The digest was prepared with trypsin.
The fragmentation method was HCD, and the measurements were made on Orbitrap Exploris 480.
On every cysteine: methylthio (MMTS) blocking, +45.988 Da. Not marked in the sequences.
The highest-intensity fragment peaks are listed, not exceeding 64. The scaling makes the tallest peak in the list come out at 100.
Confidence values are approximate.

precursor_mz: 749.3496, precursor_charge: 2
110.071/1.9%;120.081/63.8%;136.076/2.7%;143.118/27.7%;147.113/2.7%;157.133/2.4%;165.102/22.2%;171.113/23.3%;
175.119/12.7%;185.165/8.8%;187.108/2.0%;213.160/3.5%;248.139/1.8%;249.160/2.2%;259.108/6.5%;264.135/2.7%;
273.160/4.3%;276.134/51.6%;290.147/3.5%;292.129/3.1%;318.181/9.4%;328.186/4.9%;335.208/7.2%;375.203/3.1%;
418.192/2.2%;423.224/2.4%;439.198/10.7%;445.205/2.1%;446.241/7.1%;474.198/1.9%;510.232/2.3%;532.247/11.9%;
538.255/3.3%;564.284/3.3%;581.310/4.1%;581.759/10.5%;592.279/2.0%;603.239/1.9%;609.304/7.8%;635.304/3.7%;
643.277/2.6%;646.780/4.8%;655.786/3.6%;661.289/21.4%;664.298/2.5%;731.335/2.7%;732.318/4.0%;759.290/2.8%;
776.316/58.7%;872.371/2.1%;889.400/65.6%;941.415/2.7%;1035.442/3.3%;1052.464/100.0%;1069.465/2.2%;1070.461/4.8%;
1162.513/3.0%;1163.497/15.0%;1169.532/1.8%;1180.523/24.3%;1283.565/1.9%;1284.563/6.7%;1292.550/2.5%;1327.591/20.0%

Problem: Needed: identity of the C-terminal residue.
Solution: Arginine, symbol R.

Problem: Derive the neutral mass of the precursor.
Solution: 1496.685 Da, obtained as 2 × (m/z − 1.00728).

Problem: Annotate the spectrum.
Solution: 175.119: y1, 290.147: y2, 532.247: y4, 661.289: y5, 776.316: y6, 889.400: y7, 445.205: y7 2+, 1052.464: y8, 1180.523: y9, 1327.591: y10, 664.298: y10 2+, 171.113: b2, 318.181: b3, 446.241: b4, 609.304: b5, 643.277: y5-H2O, 759.290: y6-NH3, 872.371: y7-NH3, 1035.442: y8-NH3, 1162.513: y9-H2O, 1163.497: y9-NH3, 581.759: y9-H2O 2+, 655.786: y10-NH3 2+, 592.279: b5-NH3, 143.118: a2, 581.310: a5, 248.139: FQ-CO internal, 264.135: QY-CO internal, 276.134: FQ internal, 292.129: QY internal, 375.203: VFQ internal, 439.198: FQY internal, 120.081: immonium F, 136.076: immonium Y

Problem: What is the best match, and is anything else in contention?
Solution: AVFQYIDENQDR
Assignment confidence: 0.99

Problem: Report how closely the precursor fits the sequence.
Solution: We calculate m/z 749.3521, so the error is -3.3 ppm.

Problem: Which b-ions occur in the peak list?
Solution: b2, b3, b4 and b5.

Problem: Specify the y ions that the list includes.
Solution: y1, y2, y4, y5, y6, y7, y8, y9 and y10.

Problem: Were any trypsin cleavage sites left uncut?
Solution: None present.